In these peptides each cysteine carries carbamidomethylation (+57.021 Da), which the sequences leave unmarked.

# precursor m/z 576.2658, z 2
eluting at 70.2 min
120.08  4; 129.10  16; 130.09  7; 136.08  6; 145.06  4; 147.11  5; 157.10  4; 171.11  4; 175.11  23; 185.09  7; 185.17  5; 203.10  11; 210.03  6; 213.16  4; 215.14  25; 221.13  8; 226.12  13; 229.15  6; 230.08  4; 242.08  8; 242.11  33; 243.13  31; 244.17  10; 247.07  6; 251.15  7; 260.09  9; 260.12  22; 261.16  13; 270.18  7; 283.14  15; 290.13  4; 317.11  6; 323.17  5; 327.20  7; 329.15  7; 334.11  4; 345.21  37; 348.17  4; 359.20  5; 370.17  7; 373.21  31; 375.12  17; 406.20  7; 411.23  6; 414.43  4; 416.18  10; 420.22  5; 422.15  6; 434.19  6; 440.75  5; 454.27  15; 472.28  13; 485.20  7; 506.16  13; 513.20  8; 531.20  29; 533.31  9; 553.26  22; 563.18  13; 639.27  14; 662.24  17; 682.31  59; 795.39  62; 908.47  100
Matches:
1. TTGIVMDSGDGV (prob. 99%)
Chemical formula: C46H78N12O20S | Theoretical neutral mass: 1150.5176 Da | Bonds covered: 7 of 11 | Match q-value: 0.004
Annotation:
120.08  4 "?"; 129.10  16 "?"; 130.09  7 "?"; 136.08  6 "?"; 145.06  4 "?"; 147.11  5 "?"; 157.10  4 "y2-H2O"; 171.11  4 "?"; 175.11  23 "y2"; 185.09  7 "b2-H2O"; 185.17  5 "?"; 203.10  11 "b2"; 210.03  6 "?"; 213.16  4 "?"; 215.14  25 "?"; 221.13  8 "?"; 226.12  13 "?"; 229.15  6 "?"; 230.08  4 "int. GDG"; 242.08  8 "int. DSG-H2O"; 242.11  33 "b3-H2O"; 243.13  31 "?"; 244.17  10 "?"; 247.07  6 "?"; 251.15  7 "?"; 260.09  9 "int. DSG"; 260.12  22 "b3"; 261.16  13 "?"; 270.18  7 "int. GIV"; 283.14  15 "?"; 290.13  4 "y3"; 317.11  6 "int. SGDG"; 323.17  5 "?"; 327.20  7 "?"; 329.15  7 "y4-H2O"; 334.11  4 "int. MDS"; 345.21  37 "a4"; 348.17  4 "?"; 359.20  5 "?"; 370.17  7 "?"; 373.21  31 "b4"; 375.12  17 "int. DSGD"; 406.20  7 "?"; 411.23  6 "?"; 414.43  4 "?"; 416.18  10 "y5-H2O"; 420.22  5 "?"; 422.15  6 "?"; 434.19  6 "y5"; 440.75  5 "?"; 454.27  15 "b5-H2O"; 472.28  13 "b5"; 485.20  7 "?"; 506.16  13 "?"; 513.20  8 "?"; 531.20  29 "y6-H2O"; 533.31  9 "?"; 553.26  22 "?"; 563.18  13 "?"; 639.27  14 "?"; 662.24  17 "y7-H2O"; 682.31  59 "?"; 795.39  62 "?"; 908.47  100 "?"

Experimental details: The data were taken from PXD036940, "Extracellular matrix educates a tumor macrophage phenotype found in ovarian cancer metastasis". The sample originates from Homo sapiens. Decellularized tissue sections; ECM enriched, solubilized in 8 M urea, reduced, alkylated, Lys-C and trypsin digested; label-free nanoUPLC-MS/MS (Orbitrap), Mascot search. Experimental condition: clinical group: ovarian cancer metastasis; extract: ECM enrichment, urea solubilization, trypsin digest. Enzyme: trypsin. Source instrument: Q Exactive.